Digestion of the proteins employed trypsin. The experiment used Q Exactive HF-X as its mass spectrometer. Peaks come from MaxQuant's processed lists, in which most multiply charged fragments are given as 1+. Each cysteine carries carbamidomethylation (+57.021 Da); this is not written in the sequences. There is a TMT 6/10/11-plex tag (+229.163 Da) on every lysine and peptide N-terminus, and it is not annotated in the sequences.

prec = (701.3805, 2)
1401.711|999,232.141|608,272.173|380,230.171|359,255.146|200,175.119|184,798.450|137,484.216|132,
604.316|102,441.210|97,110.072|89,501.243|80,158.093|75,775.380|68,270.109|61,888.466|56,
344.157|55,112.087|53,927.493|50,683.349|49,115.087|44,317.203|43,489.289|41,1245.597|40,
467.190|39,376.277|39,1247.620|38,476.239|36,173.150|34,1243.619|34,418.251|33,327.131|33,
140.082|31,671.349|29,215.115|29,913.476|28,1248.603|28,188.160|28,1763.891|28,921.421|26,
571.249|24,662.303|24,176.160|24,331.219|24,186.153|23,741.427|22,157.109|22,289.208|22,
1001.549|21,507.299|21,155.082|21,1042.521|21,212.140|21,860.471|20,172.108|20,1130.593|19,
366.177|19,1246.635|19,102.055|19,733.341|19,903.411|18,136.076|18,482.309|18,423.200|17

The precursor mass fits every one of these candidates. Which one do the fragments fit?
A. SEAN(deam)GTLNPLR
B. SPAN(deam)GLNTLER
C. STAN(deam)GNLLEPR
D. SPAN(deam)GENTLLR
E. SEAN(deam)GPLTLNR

The answer is C, STAN(deam)GNLLEPR.

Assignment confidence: confident
Marked peaks: 175.119 y(1)+, 272.173 y(2)+, 741.427 y(6)+, 798.450 y(7)+, 913.476 y(8)+, 317.203 b(1)+, 418.251 b(2)+, 489.289 b(3)+, 604.316 b(4)+, 775.380 b(6)+, 888.466 b(7)+, 1001.549 b(8)+, 1130.593 b(9)+, 157.109 y(1)-H2O+, 158.093 y(1)-NH3+, 255.146 y(2)-NH3+, 289.208 a(1)+, 860.471 a(7)+, 102.055 Imm-E, 112.087 Imm-R-NH3, 230.171 cleaved tag